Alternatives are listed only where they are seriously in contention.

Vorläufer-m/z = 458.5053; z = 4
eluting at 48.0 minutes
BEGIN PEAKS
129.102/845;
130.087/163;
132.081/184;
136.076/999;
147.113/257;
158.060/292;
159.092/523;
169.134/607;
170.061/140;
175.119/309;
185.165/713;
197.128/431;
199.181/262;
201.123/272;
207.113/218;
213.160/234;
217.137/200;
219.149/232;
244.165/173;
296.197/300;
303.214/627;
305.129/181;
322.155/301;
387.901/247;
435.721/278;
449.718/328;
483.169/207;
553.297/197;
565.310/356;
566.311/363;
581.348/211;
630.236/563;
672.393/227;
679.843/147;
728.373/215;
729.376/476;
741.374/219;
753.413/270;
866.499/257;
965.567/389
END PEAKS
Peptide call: ILFVLTSHDSLGDTGKK
How sure: about even
Precursor neutral mass: 1829.992 Da
Ion assignments:
mz,ion
129.10,y1-H2O
130.09,y1-NH3
147.11,y1
199.18,a2
679.84,y13^2
729.38,y14^2
741.37,b14-H2O^2
Further peaks fit a co-eluting peptide: VLPVVITVYKDK [z=3] - b2 213.16, y4 553.30, y6 753.41, y7 866.50, y8 965.57

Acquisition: In terms of species, the sample is from Maribacter sp. MAR_2009_72. Sample details: strain: MAR_2009_72 (DSM 29384); material: cells; medium: HaHa_100V with 0.3 g/L casamino acids; treatment: galactose; dose: 2 g/L; time: harvest at OD600 0.25. The sample was digested using trypsin. How were the spectra acquired? On Q Exactive HF, using HCD.